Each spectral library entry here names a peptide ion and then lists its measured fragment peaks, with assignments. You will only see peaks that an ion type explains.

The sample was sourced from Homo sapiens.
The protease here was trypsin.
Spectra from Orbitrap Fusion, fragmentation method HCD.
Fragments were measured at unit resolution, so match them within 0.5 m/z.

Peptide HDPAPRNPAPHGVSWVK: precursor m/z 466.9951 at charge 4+
350.25	4	b3+
443.71	10	b8++ or b13-H2O+++
482.65	47	y13+++
506.31	35	y14+++
519.35	14	y4+
664.79	8	b13-H2O++
673.57	100	b13++
674.29	22	b6+ or y12++
723.16	48	y13++
758.62	55	y14++
938.52	2	b9-H2O+
Confidence: 85%